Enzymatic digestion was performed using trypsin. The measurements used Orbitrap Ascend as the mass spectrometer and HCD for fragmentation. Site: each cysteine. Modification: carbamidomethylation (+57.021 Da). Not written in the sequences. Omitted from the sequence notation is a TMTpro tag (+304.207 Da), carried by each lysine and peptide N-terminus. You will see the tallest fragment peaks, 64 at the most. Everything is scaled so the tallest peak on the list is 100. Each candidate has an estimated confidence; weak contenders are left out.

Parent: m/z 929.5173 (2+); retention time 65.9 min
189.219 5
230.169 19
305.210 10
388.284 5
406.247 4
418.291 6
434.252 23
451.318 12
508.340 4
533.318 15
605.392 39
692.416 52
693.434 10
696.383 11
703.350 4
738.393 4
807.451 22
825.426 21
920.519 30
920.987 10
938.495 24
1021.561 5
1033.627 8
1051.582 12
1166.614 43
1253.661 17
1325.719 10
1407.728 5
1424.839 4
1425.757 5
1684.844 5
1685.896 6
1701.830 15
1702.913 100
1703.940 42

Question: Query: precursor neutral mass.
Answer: Neutral mass = 2 × (m/z − 1.00728) = 1857.020 Da.

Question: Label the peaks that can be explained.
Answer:
451.32: y1 +K
508.34: y2 +G
605.39: y3 +P
692.42: y4 +S
807.45: y5 +D
920.52: y6 +L
1033.63: y7 +L
1325.72: y9 +YE
434.25: b1 +E
533.32: b2 +V
696.38: b3 +Y
825.43: b4 +E
938.50: b5 +L
1051.58: b6 +L
1166.61: b7 +D
1253.66: b8 +S
1407.73: b10 +PG
305.21: cleaved tag

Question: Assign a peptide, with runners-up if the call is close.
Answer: {"EVYELLDSPGK": "99%"}

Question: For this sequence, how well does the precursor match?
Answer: The calculated m/z comes out at 929.5263, for an error of -9.7 ppm.

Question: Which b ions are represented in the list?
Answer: b1, b2, b3, b4, b5, b6, b7, b8 and b10.

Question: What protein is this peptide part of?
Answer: Bifunctional phosphoribosylaminoimidazole carboxylase/phosphoribosylaminoimidazole succinocarboxamide synthetase (PAICS, P22234, Homo sapiens), residues 20 to 30; number of other genes with the same peptide: 1.

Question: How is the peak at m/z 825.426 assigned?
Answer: The identity of the m/z 825.426 peak is b4: the first 4 residues (EVYE), charge 1+.